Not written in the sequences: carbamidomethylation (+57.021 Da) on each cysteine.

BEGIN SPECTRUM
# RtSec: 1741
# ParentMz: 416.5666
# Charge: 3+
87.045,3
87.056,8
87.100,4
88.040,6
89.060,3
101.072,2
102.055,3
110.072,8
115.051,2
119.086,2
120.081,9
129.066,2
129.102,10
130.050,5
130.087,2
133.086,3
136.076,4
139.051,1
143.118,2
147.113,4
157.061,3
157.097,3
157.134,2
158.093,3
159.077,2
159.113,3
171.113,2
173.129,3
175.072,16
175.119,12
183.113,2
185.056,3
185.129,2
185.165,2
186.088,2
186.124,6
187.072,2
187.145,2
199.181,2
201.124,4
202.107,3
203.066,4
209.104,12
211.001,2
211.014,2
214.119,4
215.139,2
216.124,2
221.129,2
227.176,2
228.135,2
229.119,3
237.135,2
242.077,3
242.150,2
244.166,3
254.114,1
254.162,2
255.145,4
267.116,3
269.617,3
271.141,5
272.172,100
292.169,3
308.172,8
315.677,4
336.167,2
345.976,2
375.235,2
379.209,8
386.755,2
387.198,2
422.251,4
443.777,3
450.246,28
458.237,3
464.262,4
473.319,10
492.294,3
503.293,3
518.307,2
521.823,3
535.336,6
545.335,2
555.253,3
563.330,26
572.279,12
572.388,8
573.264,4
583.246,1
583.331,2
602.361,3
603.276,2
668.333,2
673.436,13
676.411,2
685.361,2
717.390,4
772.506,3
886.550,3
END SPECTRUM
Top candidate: AHVAALLNADPR, confident, 99%
Elemental formula: C54H90N18O16
Theoretical neutral mass: 1246.6782 Da
Precursor error: -0.2 ppm
Explained intensity: 55%
Backbone bonds with an ion: 10 of 11
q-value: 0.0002
Source protein: Cysteine desulfurase IscS (iscS, Q0K3Y3)
Position in protein: 59-70
Protein's organism: Cupriavidus necator
Order not shown by the fragments: A1-H2
Peak assignments:
imm N: 87.056
imm D: 88.040
imm H: 110.072
internal-VA-CO: 143.118
internal-AL-CO: 157.134
y1-NH3: 158.093
internal-AD-CO: 159.077
internal-VA: 171.113
y1: 175.119
internal-AL: 185.129
internal-NA: 186.088
internal-AD: 187.072
internal-LL-CO: 199.181
b2: 209.104
internal-LL: 227.176
internal-LN: 228.135
internal-HV: 237.135
internal-VAA: 242.150
y2-H2O: 254.162
y2-NH3: 255.145
y2: 272.172
b3: 308.172
b4: 379.209
y3: 387.198
b9-H2O²⁺: 422.251
b5: 450.246
y4: 458.237
a6: 535.336
y5-NH3: 555.253
b6: 563.330
y5: 572.279
y6-NH3: 668.333
b7: 676.411
y6: 685.361
Probably co-isolated: DSGVNVTVGLRK (3+), giving y1 147.113, b2 203.066, y4 473.319, y5 572.388, y6 673.436, y7 772.506, y8 886.550

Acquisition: Sample organism: Cupriavidus necator H16. Sample conditions: strain: H16 (DSM 428); genome: GCA_000009285.2; material: whole cells; setting: chemostat steady state; medium: minimal medium, ammonium limitation (fructose carbon source); dilution rate: 0.25 per hour. enzyme=trypsin. The mass spectrometer used was Q Exactive HF, with HCD as the fragmentation method.